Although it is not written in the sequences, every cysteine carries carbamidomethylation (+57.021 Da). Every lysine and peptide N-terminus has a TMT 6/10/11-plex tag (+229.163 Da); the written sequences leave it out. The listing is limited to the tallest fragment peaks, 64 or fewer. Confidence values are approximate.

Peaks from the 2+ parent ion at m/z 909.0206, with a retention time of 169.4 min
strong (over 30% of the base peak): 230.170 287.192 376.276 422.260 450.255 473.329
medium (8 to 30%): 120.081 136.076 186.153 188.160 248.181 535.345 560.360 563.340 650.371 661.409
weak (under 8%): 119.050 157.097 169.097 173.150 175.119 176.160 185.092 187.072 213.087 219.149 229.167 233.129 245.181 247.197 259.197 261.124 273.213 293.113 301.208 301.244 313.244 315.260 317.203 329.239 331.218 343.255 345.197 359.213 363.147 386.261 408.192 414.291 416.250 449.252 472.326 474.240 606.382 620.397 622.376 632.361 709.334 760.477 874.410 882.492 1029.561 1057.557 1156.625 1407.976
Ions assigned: 376.276 = y1+ | 473.329 = y2+ | 560.360 = y3+ | 661.409 = y4+ | 760.477 = y5+ | 287.192 = b1+ | 450.255 = b2+ | 563.340 = b3+ | 650.371 = b4+ | 1057.557 = b7+ | 1156.625 = b8+ | 632.361 = b4-H2O+ | 259.197 = a1+ | 422.260 = a2+ | 535.345 = a3+ | 622.376 = a4+ | 1029.561 = a7+ | 157.097 = internal SP-CO | 185.092 = internal SP | 233.129 = internal PY-CO | 261.124 = internal PY | 408.192 = internal PYF | 120.081 = imm(F) | 136.076 = imm(Y) | 230.170 = whole tag
What it could be:
  GYISPYFVTSPK | 0.99
Modified residues: only the fixed ones
Chemical formula: C82[13C]8H135N15[15N]2O22
Calculated mass: 1816.0177 Da
Precursor mass error: +4.9 ppm
Share of listed intensity explained: 77%
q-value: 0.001
Protein match: Heat shock protein 60 (EMIHUDRAFT_459873, R1D6F2)
Location: 239-250
Protein's organism: Emiliania huxleyi
Stretches of unproven order: P5-F7

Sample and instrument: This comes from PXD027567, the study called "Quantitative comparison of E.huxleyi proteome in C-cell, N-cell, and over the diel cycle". The sample derives from Emiliania huxleyi. The digesting enzyme was trypsin. Fragment spectra were generated by HCD and measured on Q Exactive HF.